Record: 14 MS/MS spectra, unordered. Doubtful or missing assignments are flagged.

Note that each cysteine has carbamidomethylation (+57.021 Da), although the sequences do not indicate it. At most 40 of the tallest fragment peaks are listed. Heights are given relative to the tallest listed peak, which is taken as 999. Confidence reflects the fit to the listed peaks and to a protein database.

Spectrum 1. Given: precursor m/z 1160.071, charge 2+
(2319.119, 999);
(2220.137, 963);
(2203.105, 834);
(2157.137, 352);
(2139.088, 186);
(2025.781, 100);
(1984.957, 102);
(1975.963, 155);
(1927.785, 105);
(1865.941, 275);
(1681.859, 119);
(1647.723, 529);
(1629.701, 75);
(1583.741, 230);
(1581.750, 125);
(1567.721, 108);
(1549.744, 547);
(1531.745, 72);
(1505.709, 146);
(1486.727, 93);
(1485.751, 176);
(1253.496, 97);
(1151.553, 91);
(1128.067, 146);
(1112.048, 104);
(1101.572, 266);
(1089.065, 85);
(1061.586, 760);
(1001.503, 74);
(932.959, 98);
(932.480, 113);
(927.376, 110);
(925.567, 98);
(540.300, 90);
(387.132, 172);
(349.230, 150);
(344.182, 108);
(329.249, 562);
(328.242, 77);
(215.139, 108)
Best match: TLEPVK(+4)PPTVPNDYM(ox)TS(ph)PAR(+6), likely / TLEPVK(+4)PPTVPNDYM(ox)T(ph)SPAR(+6), unlikely
Localization is not certain.
Measured neutral mass: 2318.127 Da
Marked peaks (first sequence):
int. PVK(+4)	329.249
y14-H3PO4	1549.744
y14	1647.723
y17	1975.963
y3	349.230
p-CH4SO 2+	1128.067
y15-H3PO4	1681.859
y7	927.376
b2	215.139
b3	344.182
y10	1253.496
p-NH3 2+	1151.553
b5	540.300
y14-H2O	1629.701

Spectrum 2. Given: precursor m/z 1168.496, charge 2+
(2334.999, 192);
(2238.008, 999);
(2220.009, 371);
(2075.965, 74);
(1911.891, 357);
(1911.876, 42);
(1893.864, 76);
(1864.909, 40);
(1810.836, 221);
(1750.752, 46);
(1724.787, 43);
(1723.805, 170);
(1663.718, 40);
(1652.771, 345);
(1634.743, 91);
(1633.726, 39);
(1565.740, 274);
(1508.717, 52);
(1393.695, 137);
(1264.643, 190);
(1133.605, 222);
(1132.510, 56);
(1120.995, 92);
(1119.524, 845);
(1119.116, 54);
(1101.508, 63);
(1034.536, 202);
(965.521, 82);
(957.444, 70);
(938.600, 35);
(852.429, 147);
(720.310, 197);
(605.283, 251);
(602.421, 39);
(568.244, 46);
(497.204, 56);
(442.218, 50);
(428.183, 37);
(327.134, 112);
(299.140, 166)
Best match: YYTSASGDEMVS(ph)LK(+4)DYCTR(+6), confident
Explained intensity: 47%; Bonds covered: 10 of 18; Measured neutral mass: 2334.977 Da
Marked peaks:
y14-H3PO4	1652.771
y13-H3PO4	1565.740
y4	605.283
y9-H3PO4	1133.605
y16-H3PO4	1810.836
y8-H3PO4	1034.536
y5	720.310
y10-H3PO4	1264.643
y15-H3PO4	1723.805
a2	299.140
y6	852.429
y11-H3PO4	1393.695
b2	327.134
y7	965.521
y8	1132.510
b4-H2O	497.204
y12-H3PO4	1508.717
y3	442.218
y14	1750.752
b5-H2O	568.244
y17-H3PO4	1911.876
y13	1663.718
b3	428.183

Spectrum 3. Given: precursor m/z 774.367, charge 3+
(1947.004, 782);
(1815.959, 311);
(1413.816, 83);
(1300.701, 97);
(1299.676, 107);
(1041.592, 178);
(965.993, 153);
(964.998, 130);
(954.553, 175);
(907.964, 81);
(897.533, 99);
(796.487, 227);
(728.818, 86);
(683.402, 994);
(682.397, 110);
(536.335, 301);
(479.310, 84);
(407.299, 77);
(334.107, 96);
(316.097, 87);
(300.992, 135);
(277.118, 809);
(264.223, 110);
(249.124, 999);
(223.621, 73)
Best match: FEMSDS(ph)LK(+4)EESGTIFGSQIK(+4), possible / FEMS(ph)DSLK(+4)EESGTIFGSQIK(+4), possible
Localization is not certain.
Measured neutral mass: 2320.079 Da
Marked peaks (first sequence):
a2	249.124
y6	683.402
b2	277.118
y18-H3PO4	1947.004
y17-H3PO4	1815.959
y5	536.335
y7	796.487
y10	1041.592
y9	954.553
y2	264.223
y12	1299.676
y8	897.533
int. MSD	334.107
int. MSD-H2O	316.097
y4	479.310

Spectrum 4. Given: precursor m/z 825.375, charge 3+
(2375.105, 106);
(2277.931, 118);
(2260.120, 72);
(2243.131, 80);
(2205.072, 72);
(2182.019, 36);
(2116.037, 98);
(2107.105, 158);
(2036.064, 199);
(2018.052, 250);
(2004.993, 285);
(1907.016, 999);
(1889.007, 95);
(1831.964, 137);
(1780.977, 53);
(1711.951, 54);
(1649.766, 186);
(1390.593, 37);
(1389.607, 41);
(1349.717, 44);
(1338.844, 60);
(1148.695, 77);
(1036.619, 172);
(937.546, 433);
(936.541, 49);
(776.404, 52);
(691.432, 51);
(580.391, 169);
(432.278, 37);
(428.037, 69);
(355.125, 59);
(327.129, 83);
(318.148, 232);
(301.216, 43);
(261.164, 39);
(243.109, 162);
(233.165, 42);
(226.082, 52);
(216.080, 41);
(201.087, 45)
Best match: GNAEGS(ph)S(ph)DEEGK(+4)LVIDEPAK(+4)EK(+4), probable
Explained intensity: 33%; Bonds covered: 6 of 21; Measured neutral mass: 2473.103 Da
Marked peaks:
y8	937.546
y18-H3PO4	2004.993
y9	1036.619
y5	580.391
b3	243.109
y20-H3PO4	2205.072
y12	1338.844
b4-NH3	355.125
y15	1711.951
y16-H3PO4	1780.977
b3-NH3	226.082
int. PAK(+4)	301.216
y4-H2O 2+	233.165
int. EGK(+4)L	432.278

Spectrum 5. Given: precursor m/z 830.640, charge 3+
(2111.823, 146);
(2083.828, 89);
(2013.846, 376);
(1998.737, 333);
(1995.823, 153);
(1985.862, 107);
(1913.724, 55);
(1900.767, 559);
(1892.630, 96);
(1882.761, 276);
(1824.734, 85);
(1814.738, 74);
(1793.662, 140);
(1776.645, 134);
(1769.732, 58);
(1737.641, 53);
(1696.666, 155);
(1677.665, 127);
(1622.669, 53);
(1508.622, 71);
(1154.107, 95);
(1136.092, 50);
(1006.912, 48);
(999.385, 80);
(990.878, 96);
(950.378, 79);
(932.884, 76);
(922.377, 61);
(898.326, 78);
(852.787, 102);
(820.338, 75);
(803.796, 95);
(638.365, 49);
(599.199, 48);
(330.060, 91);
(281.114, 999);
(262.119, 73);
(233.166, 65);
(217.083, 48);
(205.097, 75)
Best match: DEK(+4)K(+4)EES(ph)EES(ph)DDDMGFGLFD, probable
Explained intensity: 36%; Bonds covered: 4 of 19; Measured neutral mass: 2488.898 Da
Marked peaks:
y2	281.114
b17-H3PO4	1998.737
b18-H3PO4	2111.823
b13 2+	852.787
b15	1892.630
b13-H3PO4 2+	803.796
int. GFG	262.119
b14-H3PO4	1737.641
b5	638.365
a2	217.083

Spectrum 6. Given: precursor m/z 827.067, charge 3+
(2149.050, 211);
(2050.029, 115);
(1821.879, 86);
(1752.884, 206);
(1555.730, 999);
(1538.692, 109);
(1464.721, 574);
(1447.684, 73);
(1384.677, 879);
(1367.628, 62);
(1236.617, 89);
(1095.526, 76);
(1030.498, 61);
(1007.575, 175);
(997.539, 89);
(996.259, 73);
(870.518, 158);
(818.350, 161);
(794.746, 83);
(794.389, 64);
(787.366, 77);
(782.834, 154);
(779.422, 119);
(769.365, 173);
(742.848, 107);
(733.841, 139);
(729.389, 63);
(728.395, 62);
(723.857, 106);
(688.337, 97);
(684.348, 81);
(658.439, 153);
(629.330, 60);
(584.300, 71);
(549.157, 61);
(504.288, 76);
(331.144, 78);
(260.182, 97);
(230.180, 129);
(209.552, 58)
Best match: GICPK(+4)S(ph)PSAIPEQNHSLNDQAK(+4), possible
Measured neutral mass: 2478.179 Da
Marked peaks:
y12	1384.677
y19	2149.050
y16	1752.884
y7	779.422
b10-H3PO4	997.539
b3	331.144
b10	1095.526

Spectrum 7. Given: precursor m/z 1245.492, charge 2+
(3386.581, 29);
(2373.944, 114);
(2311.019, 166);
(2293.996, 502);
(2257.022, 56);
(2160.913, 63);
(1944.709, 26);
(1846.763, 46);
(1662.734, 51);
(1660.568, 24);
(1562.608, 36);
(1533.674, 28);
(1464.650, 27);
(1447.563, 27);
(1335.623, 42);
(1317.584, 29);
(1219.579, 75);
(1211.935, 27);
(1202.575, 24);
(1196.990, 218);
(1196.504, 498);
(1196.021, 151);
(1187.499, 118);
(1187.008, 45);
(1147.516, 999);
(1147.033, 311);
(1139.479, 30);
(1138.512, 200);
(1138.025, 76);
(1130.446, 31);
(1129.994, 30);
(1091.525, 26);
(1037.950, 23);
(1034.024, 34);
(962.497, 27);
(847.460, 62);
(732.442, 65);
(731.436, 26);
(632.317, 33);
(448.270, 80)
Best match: K(+4)SLDS(ph)DES(ph)EDEEDDYQQK(+4)R(+6), confident
Explained intensity: 23%; Bonds covered: 7 of 18; Measured neutral mass: 2488.969 Da
Marked peaks:
p-H3PO4 2+	1196.504
b4	448.270
y5	732.442
y6	847.460
y13-H3PO4	1662.734
y10	1335.623
b6-H3PO4	632.317
y18-H3PO4 2+	1130.446
y10-H2O	1317.584
y12-H3PO4	1533.674
y11	1464.650
y7	962.497
y8	1091.525
b14-H3PO4	1660.568
y9-H2O	1202.575

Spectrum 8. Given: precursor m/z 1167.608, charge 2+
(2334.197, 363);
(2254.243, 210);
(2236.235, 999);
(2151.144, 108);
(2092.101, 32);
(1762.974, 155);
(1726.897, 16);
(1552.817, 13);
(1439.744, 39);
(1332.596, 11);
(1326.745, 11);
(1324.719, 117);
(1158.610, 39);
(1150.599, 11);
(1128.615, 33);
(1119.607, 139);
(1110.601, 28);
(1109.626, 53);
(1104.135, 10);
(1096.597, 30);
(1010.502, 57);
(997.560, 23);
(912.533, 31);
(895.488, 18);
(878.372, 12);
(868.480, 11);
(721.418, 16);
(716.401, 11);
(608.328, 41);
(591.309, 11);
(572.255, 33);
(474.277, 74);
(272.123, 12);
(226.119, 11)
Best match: IER(+6)S(ph)PLLDQVQTFLPQMAR(+6), probable
Explained intensity: 26%; Bonds covered: 8 of 18; Measured neutral mass: 2333.201 Da
Marked peaks:
y15	1762.974
y11	1324.719
b4-H3PO4	474.277
b8	1010.502
y5	608.328
p-H2O 2+	1158.610
y12	1439.744
b4	572.255
y17	2092.101
b8-H3PO4	912.533
y17-H3PO4 2+	997.560
b7	895.488
y6	721.418
b14	1726.897
y13	1552.817
y5-NH3	591.309
y7	868.480

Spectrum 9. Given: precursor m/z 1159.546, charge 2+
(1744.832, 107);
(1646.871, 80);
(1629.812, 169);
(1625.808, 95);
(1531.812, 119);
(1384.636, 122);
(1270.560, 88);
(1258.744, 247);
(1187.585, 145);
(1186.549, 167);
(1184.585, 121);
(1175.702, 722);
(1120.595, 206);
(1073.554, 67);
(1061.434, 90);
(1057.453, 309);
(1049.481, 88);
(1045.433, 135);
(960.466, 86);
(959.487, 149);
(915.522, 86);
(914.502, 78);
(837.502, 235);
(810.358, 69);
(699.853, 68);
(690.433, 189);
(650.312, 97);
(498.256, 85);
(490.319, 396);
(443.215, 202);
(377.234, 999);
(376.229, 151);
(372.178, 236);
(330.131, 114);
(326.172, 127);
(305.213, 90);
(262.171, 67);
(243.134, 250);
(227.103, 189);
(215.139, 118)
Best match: IEEAMDGSET(ph)PQLFTVLPEK(+4), probable / IEEAMDGS(ph)ETPQLFTVLPEK(+4), unlikely
Localization is not certain.
Explained intensity: 60%; Bonds covered: 10 of 19; Measured neutral mass: 2317.077 Da
Marked peaks (first sequence):
y3	377.234
y10	1175.702
y4	490.319
b2	243.134
y11-H3PO4	1258.744
b3	372.178
y7	837.502
b4	443.215
int. PE	227.103
y6	690.433
y14	1629.812
a2	215.139
int. EEA	330.131
y15	1744.832
y15-H3PO4	1646.871
y2-H2O	262.171

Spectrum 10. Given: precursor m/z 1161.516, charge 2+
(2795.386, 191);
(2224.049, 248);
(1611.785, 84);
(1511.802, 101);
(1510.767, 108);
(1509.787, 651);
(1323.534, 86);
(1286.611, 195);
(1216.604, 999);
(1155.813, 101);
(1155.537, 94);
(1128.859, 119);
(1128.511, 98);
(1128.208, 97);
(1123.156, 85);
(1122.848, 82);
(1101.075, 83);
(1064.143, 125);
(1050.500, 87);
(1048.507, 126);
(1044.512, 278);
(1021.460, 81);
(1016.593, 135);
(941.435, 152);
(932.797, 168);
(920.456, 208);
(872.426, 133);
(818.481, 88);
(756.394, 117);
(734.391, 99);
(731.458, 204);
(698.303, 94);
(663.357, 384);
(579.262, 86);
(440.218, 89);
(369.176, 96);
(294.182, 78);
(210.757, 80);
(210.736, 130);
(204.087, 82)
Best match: GSDNSSYDEALS(ph)PTSPGPLSVR(+6), possible
Measured neutral mass: 2321.017 Da
Marked peaks:
y7	731.458
y10	1016.593
y8	818.481
y15	1611.785

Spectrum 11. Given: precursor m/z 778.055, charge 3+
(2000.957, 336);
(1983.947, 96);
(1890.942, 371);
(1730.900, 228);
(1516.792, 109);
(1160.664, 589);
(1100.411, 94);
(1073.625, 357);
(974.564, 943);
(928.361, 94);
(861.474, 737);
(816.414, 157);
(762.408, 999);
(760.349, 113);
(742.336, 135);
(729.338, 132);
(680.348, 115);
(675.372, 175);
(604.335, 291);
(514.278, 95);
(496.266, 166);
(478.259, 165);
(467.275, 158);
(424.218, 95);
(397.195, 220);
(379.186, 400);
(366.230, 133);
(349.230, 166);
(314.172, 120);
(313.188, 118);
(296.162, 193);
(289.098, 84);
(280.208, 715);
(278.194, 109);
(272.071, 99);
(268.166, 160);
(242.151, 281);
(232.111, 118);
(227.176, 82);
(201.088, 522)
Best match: EAIQCVDNNQSVLVSAHTSAGK(+4), confident
Explained intensity: 68%; Bonds covered: 15 of 21; Measured neutral mass: 2331.143 Da
Marked peaks:
y8	762.408
y10	974.564
y9	861.474
y12	1160.664
b2	201.088
y18	1890.942
y11	1073.625
y19-H2O	2000.957
y6	604.335
int. IQ	242.151
y17	1730.900
b3-H2O	296.162
y7	675.372
y5	467.275
y16 2+	816.414
y4	366.230
b3	314.172
int. AIQ	313.188
y15	1516.792
b4-H2O	424.218
int. QC	289.098

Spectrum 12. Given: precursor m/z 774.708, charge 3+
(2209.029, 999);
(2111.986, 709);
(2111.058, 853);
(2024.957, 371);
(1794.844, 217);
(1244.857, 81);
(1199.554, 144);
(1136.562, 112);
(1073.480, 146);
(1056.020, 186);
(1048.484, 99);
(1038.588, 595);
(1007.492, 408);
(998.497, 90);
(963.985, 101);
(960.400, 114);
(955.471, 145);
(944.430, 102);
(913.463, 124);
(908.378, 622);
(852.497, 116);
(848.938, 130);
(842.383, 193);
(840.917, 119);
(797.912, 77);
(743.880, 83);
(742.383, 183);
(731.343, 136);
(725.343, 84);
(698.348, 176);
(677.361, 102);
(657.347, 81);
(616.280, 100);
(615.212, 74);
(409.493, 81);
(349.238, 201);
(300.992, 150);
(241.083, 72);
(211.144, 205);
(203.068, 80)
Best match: IPSTENSSQEISVEER(+6)T(ph)PTK(+4), probable / IPSTENSSQEIS(ph)VEER(+6)TPTK(+4), unlikely
Localization is not certain.
Explained intensity: 66%; Bonds covered: 9 of 19; Measured neutral mass: 2321.102 Da
Marked peaks (first sequence):
y19	2209.029
y19-H3PO4	2111.058
y18	2111.986
y9-H3PO4	1038.588
y18-H3PO4 2+	1007.492
y17	2024.957
y15	1794.844
b2	211.144
y3	349.238
y19-H3PO4 2+	1056.020
b10	1073.480
y15-H3PO4 2+	848.938
y16-H3PO4 2+	913.463
y14 2+	840.917
y7-H3PO4	852.497
y9	1136.562
b9	944.430
y17-H3PO4 2+	963.985

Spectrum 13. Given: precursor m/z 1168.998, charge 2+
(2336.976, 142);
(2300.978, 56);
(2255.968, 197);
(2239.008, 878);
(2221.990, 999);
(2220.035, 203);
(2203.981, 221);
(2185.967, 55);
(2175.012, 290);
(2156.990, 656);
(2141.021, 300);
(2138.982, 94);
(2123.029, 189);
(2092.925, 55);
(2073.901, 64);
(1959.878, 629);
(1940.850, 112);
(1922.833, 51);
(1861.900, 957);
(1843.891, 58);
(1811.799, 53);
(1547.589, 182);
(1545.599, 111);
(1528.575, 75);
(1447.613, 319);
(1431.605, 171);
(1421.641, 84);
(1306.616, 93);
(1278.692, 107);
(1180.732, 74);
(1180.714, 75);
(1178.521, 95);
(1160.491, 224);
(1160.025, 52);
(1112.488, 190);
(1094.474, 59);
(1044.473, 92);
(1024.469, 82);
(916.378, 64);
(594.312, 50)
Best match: QAVEM(ox)KN(deam)DKS(ph)EEEQSSSSVK, probable
Explained intensity: 13%; Bonds covered: 1 of 19; Measured neutral mass: 2335.981 Da
Marked peaks:
p-NH3 2+	1160.491
p	2336.976
y17-H3PO4	1940.850
y11-H3PO4	1178.521
y12-H3PO4	1306.616
b9-NH3	1044.473
y13-H3PO4	1421.641
b8-NH3	916.378
b19-H3PO4	2092.925
y16-H3PO4	1811.799
y6	594.312

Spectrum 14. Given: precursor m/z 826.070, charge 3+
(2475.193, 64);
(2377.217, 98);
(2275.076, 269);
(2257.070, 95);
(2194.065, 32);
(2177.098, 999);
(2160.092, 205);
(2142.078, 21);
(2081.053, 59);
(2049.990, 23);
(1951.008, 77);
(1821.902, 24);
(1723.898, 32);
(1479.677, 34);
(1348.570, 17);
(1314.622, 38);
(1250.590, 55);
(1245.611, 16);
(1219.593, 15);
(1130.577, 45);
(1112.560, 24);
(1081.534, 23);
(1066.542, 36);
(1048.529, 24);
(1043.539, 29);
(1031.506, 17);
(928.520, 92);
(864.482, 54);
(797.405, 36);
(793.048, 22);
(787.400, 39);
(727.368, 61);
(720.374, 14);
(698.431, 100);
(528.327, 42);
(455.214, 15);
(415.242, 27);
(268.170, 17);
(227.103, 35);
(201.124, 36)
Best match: SLPELDR(+6)DK(+4)S(ph)DSDTEGLLFSR(+6), probable
Explained intensity: 21%; Bonds covered: 11 of 20; Measured neutral mass: 2475.188 Da
Marked peaks:
y6	698.431
y8	928.520
y18-H3PO4	2081.053
y10	1130.577
y4	528.327
y12-H3PO4	1314.622
b2	201.124
y15-H3PO4	1723.898
y9	1043.539
y3	415.242
y15	1821.902
y10-H2O	1112.560
y17	2049.990
y2	268.170
y11	1245.611
int. PELD	455.214

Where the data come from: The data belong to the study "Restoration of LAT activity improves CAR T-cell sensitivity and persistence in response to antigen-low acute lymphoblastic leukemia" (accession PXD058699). The sample is from Homo sapiens. Digestion: trypsin. MS instrument: Q Exactive HF-X. The software merged each recognised isotope cluster into one peak at charge 1.